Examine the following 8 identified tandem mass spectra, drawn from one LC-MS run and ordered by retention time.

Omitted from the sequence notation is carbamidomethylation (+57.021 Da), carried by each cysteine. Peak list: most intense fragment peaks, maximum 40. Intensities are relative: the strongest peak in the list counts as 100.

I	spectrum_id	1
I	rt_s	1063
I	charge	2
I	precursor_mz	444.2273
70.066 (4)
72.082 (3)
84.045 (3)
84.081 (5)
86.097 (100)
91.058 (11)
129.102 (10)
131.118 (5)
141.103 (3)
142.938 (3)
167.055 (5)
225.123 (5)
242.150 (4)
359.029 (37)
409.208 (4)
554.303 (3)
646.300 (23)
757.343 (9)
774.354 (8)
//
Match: IQEESGPK
ID confidence: 90%
Share of listed intensity explained: 70%
From protein: Serine hydroxymethyltransferase (THAPSDRAFT_26031, B8CCS6)
Precursor neutral mass: 886.440 Da
Assignments: 70.066 = imm P, 84.045 = imm E-H2O, 84.081 = imm K-NH3, 86.097 = imm L/I, 129.102 = y1-H2O, 225.123 = b2-NH3, 242.150 = b2, 646.300 = y6, 757.343 = y7-NH3, 774.354 = y7

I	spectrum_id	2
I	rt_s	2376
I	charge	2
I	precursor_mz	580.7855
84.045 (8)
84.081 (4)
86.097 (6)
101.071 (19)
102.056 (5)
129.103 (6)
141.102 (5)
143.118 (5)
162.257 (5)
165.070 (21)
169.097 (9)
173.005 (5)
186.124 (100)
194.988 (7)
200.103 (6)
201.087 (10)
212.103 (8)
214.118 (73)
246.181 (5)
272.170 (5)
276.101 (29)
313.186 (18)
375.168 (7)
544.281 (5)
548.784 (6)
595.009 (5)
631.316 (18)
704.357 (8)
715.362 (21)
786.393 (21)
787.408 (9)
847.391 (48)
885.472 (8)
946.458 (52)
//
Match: M(+15.99)QVAPDQEVK
ID confidence: 85%
Share of listed intensity explained: 26%
From protein: Glutamine--fructose-6-phosphate aminotransferase [isomerizing] (THAPSDRAFT_39696, B8BVN5)
Precursor neutral mass: 1159.556 Da
Assignments: 84.045 = imm E-H2O, 84.081 = imm K-NH3, 101.071 = imm Q, 102.056 = imm E, 129.103 = y1-H2O, 212.103 = b2-CH4SO, 246.181 = y2, 276.101 = b2, 375.168 = b3, 548.784 = precursor-CH4SO²⁺, 715.362 = y6, 786.393 = y7, 885.472 = y8
Likely also present: NVVSESSANPR [z=2] - 214.118 = b2, 272.170 = y2, 313.186 = b3, 544.281 = y5, 631.316 = y6, 847.391 = y8, 946.458 = y9

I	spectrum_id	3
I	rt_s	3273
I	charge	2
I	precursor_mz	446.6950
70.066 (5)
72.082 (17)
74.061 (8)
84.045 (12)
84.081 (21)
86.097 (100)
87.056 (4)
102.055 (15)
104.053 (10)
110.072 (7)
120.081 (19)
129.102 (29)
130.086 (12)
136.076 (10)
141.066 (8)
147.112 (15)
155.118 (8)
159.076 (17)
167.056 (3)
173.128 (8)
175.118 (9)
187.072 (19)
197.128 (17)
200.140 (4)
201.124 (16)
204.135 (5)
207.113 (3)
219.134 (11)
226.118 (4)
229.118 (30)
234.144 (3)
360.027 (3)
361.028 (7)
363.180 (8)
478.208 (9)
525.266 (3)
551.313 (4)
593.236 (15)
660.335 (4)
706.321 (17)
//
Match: GELDDMGR
ID confidence: 99%
Share of listed intensity explained: 45%
Precursor neutral mass: 891.375 Da
Assignments: 84.045 = imm E-H2O, 86.097 = imm L/I, 102.055 = imm E, 104.053 = imm M, 159.076 = a2, 175.118 = y1, 187.072 = b2, 363.180 = y3, 478.208 = y4, 593.236 = y5, 706.321 = y6

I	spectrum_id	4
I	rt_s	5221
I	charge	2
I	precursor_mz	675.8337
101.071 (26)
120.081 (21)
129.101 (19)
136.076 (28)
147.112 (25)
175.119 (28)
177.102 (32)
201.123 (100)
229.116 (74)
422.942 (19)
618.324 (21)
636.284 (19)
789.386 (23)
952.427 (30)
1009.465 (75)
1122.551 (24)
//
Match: DLIGYGNPATSSR
ID confidence: 90%
Share of listed intensity explained: 66%
From protein: Chitooligosaccharide deacetylase (CDA1, B8C978)
Precursor neutral mass: 1349.653 Da
Assignments: 136.076 = imm Y, 175.119 = y1, 201.123 = a2, 229.116 = b2, 618.324 = y6, 789.386 = y8, 1009.465 = y10, 1122.551 = y11

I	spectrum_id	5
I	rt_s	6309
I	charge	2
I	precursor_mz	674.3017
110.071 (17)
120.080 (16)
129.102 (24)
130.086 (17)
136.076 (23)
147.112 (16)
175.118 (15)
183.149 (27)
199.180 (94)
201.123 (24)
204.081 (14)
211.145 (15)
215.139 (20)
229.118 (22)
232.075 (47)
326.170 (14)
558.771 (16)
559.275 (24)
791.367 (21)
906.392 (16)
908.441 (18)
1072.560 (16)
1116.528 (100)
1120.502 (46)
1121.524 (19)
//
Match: ACPLDWTAEER
ID confidence: 90%
Share of listed intensity explained: 36%
From protein: FAD-binding PCMH-type domain-containing protein (THAPSDRAFT_bd1810, B8LE89)
Precursor neutral mass: 1346.589 Da
Assignments: 175.118 = y1, 204.081 = a2, 232.075 = b2, 326.170 = int PLD, 558.771 = y9²⁺, 791.367 = y6, 906.392 = y7, 1116.528 = y9

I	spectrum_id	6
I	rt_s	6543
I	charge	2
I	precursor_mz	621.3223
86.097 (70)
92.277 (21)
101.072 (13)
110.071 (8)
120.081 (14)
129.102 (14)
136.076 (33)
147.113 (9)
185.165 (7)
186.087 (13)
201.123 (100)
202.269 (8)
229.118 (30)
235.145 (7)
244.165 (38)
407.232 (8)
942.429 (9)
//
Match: DLQTTLYYPK
ID confidence: 90%
Share of listed intensity explained: 78%
From protein: Uncharacterized protein (THAPSDRAFT_8028, B8C872)
Precursor neutral mass: 1240.630 Da
Assignments: 86.097 = imm L/I, 101.072 = imm Q, 129.102 = y1-H2O, 136.076 = imm Y, 147.113 = y1, 201.123 = a2, 229.118 = b2, 244.165 = y2, 407.232 = y3

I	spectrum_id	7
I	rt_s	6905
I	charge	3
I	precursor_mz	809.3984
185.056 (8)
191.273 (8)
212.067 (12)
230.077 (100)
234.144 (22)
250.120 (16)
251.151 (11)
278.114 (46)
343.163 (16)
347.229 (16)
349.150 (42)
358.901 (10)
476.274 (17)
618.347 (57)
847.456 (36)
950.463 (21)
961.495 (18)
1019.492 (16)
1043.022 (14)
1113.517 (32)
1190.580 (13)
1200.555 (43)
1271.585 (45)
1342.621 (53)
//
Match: DNINVIHTIGGDDTNTQAAELSK
ID confidence: 90%
Share of listed intensity explained: 45%
From protein: Pyrophosphate--fructose 6-phosphate 1-phosphotransferase (PFK2, B8BZ41)
Precursor neutral mass: 2425.173 Da
Assignments: 212.067 = b2-H2O, 230.077 = b2, 234.144 = y2, 251.151 = int IH, 343.163 = b3, 347.229 = y3, 476.274 = y4, 618.347 = y6, 847.456 = y8, 961.495 = y9

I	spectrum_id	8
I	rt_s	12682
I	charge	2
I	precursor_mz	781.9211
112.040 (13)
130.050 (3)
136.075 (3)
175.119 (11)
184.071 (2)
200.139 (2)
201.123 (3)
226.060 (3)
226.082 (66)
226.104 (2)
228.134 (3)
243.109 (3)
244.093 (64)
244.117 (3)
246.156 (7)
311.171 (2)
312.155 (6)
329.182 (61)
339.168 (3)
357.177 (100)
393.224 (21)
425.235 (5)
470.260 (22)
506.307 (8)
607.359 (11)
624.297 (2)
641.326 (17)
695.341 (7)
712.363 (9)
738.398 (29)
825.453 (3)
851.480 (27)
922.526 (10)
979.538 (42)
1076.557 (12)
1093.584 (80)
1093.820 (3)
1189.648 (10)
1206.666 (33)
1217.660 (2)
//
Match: (+42.01)-SNLLNGAIMTIFAR
ID confidence: 99%
Share of listed intensity explained: 93%
From protein: Ftr1_plasma membrane iron permease (THAPSDRAFT_268009, B8BQL6)
Precursor neutral mass: 1561.828 Da
Assignments: 130.050 = b1, 175.119 = y1, 200.139 = int NL-CO, 226.082 = b2-H2O, 228.134 = int NL, 243.109 = int NGA, 244.093 = b2, 246.156 = y2, 329.182 = a3, 339.168 = b3-H2O, 357.177 = b3, 393.224 = y3, 470.260 = b4, 506.307 = y4, 607.359 = y5, 624.297 = b6-NH3, 641.326 = b6, 695.341 = b7-NH3, 712.363 = b7, 738.398 = y6, 825.453 = b8, 851.480 = y7, 922.526 = y8, 979.538 = y9, 1076.557 = y10-NH3, 1093.584 = y10, 1189.648 = y11-NH3, 1206.666 = y11

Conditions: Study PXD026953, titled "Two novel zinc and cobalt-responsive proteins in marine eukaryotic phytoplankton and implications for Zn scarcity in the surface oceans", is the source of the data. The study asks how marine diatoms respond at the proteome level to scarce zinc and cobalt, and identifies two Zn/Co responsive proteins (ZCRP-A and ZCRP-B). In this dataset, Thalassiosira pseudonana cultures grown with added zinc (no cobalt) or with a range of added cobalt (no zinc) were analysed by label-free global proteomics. Recorded for this sample: organism: Thalassiosira pseudonana; strain: CCMP1335; material: whole cells; treatment: zinc added (no cobalt); time: log phase; medium: EDTA-buffered trace metal seawater medium. Digested with trypsin. Run on Q Exactive.